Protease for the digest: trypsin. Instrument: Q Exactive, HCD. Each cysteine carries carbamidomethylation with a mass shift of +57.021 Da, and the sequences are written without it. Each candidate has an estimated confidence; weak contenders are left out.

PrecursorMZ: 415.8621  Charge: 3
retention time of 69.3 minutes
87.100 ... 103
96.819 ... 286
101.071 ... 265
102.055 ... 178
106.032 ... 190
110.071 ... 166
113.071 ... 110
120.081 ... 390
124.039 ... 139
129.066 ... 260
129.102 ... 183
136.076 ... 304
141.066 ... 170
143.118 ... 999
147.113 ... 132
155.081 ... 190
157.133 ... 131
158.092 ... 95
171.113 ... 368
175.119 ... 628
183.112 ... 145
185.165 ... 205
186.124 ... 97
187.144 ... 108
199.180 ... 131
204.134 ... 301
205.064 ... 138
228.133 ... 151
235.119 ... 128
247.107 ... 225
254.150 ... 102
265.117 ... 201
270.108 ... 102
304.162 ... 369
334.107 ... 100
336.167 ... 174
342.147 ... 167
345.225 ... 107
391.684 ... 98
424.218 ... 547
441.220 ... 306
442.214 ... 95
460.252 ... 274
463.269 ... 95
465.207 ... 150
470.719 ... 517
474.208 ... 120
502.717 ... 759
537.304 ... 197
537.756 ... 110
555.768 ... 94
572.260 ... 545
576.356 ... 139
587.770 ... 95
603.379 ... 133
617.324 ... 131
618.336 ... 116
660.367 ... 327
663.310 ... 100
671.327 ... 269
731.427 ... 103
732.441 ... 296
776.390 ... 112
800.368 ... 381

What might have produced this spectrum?
AGLGM[Oxidation]EVMHER (very strong, 99%)

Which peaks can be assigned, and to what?
175.119 y1, 304.162 y2, 441.220 y3, 572.260 y4, 671.327 y5, 336.167 y5^2, 800.368 y6, 474.208 y7^2, 502.717 y8^2, 587.770 y10^2, 129.066 b2, 158.092 y1-NH3, 391.684 y6-H2O^2, 465.207 y7-H2O^2, 470.719 y8-CH4SO^2, 555.768 y10-CH4SO^2, 101.071 a2, 228.133 int(GLG), 334.107 int(GM[Oxidation]E), 102.055 Imm-E, 110.071 Imm-H

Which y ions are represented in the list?
y1, y2, y3, y4, y5, y6, y7, y8 and y10.

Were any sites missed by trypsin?
Missed cleavages: none.

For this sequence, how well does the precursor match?
We calculate m/z 415.8620, so the error is +0.2 ppm.

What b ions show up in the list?
b2.